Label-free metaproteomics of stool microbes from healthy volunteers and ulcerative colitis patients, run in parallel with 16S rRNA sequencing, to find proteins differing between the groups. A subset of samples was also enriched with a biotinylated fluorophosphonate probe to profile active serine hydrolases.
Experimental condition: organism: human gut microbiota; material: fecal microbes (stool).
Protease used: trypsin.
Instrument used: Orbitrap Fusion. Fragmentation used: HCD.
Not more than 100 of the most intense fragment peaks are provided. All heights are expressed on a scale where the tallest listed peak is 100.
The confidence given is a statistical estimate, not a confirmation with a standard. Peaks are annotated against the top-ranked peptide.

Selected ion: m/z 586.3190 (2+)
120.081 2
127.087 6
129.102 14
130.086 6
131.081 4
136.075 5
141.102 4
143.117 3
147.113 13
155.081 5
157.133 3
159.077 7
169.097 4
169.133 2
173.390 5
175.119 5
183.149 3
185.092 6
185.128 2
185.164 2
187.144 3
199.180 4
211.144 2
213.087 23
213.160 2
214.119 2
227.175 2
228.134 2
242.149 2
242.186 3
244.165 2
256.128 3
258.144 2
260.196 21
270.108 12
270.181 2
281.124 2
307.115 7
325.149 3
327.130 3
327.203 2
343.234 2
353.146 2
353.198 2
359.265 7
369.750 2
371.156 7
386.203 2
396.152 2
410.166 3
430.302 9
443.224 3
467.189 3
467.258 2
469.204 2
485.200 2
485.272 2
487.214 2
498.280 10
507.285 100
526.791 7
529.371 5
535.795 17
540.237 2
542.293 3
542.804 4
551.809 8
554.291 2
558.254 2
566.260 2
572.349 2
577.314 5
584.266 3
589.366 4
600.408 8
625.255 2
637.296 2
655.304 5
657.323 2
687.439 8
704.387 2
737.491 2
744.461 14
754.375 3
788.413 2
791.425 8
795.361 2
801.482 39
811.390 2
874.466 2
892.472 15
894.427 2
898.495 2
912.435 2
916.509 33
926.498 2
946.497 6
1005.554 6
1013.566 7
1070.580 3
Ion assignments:
- 127.087: GP-CO internal
- 129.102: y1-H2O
- 130.086: y1-NH3
- 131.081: a2
- 147.113: y1
- 155.081: GP internal
- 159.077: b2
- 185.092: PD-CO internal
- 185.164: VL-CO internal
- 213.087: PD internal
- 213.160: VL internal
- 228.134: a3
- 242.149: AVA internal
- 242.186: y2-H2O
- 256.128: b3
- 258.144: SAV internal
- 260.196: y2
- 270.108: GPD internal
- 270.181: VAV internal
- 327.130: GPDG internal
- 353.146: b4-H2O
- 359.265: y3
- 371.156: b4
- 410.166: b5-H2O
- 430.302: y4
- 467.189: b6-H2O
- 485.200: b6
- 498.280: y11-H2O²⁺
- 507.285: y11²⁺
- 526.791: y12-H2O²⁺
- 529.371: y5
- 535.795: y12²⁺
- 577.314: parent-H2O²⁺
- 600.408: y6
- 625.255: b8-H2O
- 687.439: y7
- 744.461: y8
- 795.361: b10-H2O
- 801.482: y9
- 894.427: b11-H2O
- 898.495: y10-H2O
- 912.435: b11
- 916.509: y10
- 1013.566: y11
- 1070.580: y12
Proposed peptides:
- TGPDGGSAVAVLK | 0.99
Modified residues: none
Calculated mass: 1170.6245 Da
Intensity explained: 72%
Bonds covered: 12 of 12
Neutral mass: 1170.623 Da
Order not fixed by the main ion series: none